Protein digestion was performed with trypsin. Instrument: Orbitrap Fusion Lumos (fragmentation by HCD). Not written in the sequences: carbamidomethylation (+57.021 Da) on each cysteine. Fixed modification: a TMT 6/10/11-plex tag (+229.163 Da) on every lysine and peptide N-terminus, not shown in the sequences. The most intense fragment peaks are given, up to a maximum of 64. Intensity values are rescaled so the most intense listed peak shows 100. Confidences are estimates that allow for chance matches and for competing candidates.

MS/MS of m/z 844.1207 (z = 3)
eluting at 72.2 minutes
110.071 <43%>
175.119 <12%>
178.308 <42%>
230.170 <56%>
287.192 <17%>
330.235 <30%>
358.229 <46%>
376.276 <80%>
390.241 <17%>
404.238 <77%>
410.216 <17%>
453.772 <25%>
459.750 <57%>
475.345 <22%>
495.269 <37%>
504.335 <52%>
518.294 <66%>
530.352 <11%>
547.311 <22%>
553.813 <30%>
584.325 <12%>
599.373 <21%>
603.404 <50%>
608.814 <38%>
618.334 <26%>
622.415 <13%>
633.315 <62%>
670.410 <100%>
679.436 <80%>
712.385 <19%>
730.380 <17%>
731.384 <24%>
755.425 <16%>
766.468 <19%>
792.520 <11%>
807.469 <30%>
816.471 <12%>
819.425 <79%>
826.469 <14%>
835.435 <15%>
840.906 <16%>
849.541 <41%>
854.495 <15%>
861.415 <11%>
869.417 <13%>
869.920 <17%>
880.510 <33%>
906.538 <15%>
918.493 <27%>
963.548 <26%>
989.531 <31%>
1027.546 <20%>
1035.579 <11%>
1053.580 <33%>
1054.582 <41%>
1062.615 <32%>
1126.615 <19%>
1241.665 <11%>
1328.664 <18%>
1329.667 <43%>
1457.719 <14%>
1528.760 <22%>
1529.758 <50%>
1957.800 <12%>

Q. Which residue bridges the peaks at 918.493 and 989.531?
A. The residue matching the gap of 71.038 is alanine (A), residue mass 71.037.

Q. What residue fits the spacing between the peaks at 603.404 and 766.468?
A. The step is 163.064; tyrosine (Y) has residue mass 163.063 and matches it.

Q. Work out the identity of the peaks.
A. y1+ +K 376.276; y2+ +Q 504.335; y3+ +V 603.404; y4+ +Y 766.468; y5+ +N 880.510; y6+ +M[Oxidation] 1027.546; y7+ +V 1126.615; b3+ +M[Oxidation]VA 547.311; b6+ +SGQ 819.425; b7+ +V 918.493; b8+ +A 989.531; y6-CH4SO+ 963.548; y7-CH4SO+ 1062.615; b6-CH4SO+ 755.425; b7-CH4SO+ 854.495; b12-CH4SO+ 1241.665; whole tag 230.170

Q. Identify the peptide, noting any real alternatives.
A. M[Oxidation]VASGQVASTGAVVM[Oxidation]NYVQK
Confidence: high
Probable second peptide in the scan: GAPEQILDLCNAR [z=2] - y1+ 175.119; b2+ 358.229; b4+ 584.325; y5+ 633.315; b5+ 712.385; b8+ 1053.580; y11+ 1328.664